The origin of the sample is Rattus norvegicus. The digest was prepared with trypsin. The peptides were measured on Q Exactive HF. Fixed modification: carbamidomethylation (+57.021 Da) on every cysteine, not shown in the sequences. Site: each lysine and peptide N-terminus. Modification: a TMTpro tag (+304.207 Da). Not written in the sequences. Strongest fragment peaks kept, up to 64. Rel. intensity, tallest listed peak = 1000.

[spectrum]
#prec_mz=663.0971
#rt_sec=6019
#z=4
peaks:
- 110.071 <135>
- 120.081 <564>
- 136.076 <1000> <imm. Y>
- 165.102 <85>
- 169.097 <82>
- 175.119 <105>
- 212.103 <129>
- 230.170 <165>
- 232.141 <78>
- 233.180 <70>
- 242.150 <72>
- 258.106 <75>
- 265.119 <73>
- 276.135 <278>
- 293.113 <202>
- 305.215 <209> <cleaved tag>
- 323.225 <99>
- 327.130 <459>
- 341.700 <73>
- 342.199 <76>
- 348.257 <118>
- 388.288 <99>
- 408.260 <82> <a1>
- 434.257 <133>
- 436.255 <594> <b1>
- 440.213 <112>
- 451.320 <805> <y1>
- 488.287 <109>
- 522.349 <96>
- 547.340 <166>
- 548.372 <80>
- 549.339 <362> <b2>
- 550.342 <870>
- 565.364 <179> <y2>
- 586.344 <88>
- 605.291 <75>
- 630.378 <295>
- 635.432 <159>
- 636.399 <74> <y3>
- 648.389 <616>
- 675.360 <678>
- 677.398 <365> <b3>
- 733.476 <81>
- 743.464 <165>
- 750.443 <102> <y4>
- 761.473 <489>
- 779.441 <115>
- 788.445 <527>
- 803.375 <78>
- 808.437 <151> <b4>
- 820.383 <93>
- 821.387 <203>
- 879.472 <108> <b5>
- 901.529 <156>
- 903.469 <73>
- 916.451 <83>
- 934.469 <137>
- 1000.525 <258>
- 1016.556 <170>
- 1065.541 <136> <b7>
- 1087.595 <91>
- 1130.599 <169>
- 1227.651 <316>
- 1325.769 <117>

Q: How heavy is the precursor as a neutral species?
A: (m/z − 1.00728) × 4 = 2648.359 Da.

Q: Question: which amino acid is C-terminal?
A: Lysine, K.

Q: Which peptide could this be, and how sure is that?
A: MIQMAGEIADGMAYLNANK
Confidence: 99%
Alternatives: -

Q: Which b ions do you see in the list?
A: b1, b2, b3, b4, b5 and b7.